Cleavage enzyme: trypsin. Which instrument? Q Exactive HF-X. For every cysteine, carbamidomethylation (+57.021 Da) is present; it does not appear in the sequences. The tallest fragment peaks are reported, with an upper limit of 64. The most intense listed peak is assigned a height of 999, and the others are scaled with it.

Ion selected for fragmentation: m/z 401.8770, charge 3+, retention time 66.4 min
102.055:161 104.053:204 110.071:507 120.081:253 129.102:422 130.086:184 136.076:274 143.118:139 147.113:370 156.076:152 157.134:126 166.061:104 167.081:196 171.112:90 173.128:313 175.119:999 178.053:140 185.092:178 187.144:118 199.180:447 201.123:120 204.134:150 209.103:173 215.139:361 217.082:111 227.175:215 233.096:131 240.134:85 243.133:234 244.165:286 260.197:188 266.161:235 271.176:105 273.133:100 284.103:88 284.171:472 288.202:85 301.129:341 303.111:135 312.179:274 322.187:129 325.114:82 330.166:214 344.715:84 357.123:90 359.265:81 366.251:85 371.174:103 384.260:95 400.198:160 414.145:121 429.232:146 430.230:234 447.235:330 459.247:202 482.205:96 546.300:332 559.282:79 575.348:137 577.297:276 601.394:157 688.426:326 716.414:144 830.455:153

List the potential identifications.
LEMNGLVYHK - confident

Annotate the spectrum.
102.055 (imm E), 104.053 (imm M), 110.071 (imm H), 129.102 (y_1-H2O), 130.086 (y_1-NH3), 136.076 (imm Y), 147.113 (y_1), 215.139 (a_2), 243.133 (b_2), 266.161 (y_2-H2O), 284.171 (y_2), 303.111 (internal-MNG), 400.198 (internal-VYH), 447.235 (y_3), 546.300 (y_4), 716.414 (y_6), 830.455 (y_7)

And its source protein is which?
LIM zinc-binding domain-containing protein (DPMN_012012, A0A9D4N4R2, Dreissena polymorpha), residues 37 to 46.